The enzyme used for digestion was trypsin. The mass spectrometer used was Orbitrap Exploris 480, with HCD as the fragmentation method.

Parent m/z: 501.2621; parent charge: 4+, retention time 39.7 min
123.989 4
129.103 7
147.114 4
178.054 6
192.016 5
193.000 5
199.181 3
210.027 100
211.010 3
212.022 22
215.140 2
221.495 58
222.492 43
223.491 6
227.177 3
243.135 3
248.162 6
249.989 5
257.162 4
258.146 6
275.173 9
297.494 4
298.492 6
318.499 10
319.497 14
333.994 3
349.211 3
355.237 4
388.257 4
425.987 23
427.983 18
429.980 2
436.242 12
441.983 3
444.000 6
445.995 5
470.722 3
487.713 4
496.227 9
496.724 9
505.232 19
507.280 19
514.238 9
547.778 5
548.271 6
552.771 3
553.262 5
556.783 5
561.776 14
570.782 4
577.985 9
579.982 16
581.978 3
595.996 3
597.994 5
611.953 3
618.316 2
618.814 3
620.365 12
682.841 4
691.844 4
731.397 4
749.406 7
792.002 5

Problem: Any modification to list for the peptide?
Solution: No modifications to list.

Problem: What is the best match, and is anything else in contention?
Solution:
1. QGMKAEHASSLLELASTTK 99%

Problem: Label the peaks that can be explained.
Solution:
y1-H2O	129.103
y1	147.114
y2	248.162
y3	349.211
y4	436.242
b9++	470.722
b10-H2O++	505.232
y5	507.280
b10++	514.238
b11-H2O++	561.776
b11++	570.782
b12-H2O++	618.316
b12-NH3++	618.814
y6	620.365
b13-H2O++	682.841
b13++	691.844
y7-H2O	731.397
y7	749.406

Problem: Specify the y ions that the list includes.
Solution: y1, y2, y3, y4, y5, y6 and y7.

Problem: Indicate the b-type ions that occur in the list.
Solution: b9, b10, b11 and b13.

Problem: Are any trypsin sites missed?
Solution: 1, located after K4.

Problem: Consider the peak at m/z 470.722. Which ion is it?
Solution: That peak, m/z 470.722, is b9++: the first 9 residues (QGMKAEHAS), charge 2+.